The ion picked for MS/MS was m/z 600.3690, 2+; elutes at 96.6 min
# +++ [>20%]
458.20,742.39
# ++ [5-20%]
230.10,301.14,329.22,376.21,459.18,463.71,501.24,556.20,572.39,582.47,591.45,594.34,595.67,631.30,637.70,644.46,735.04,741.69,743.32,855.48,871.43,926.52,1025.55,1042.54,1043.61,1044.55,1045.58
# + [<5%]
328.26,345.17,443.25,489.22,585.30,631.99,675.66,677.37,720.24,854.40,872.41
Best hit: (tmt)-VNIADLAVR (0.99)
Modified residues: a TMT 6/10/11-plex tag on the N-terminus | Formula: C50[13C]4H95N14[15N]O15 | Matched intensity: 69% | Taxon: Homo sapiens
Interpreted peaks:
458.20	y4
742.39	b5
591.45	parent-H2O 2+
926.52	b7
230.10	y4 2+
871.43	y8
1025.55	b8
329.22	b1
556.20	b3 or y5-NH3
743.32	b5 13C
855.48	b6
644.46	y6
459.18	y4 13C
301.14	a1
854.40	y8-NH3
328.26	y3-NH3
443.25	b2
872.41	y8 13C
345.17	y3

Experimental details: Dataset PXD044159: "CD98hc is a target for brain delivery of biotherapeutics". Sample source (organism): Homo sapiens. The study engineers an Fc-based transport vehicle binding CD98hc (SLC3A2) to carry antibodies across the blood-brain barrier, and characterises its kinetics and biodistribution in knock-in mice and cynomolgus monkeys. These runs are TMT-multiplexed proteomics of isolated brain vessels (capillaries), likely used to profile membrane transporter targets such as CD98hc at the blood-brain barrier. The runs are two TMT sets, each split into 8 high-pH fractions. Protease for the digest: trypsin. MS/MS on Orbitrap Fusion, fragmentation by CID. Fragment m/z values are accurate only to about 0.5.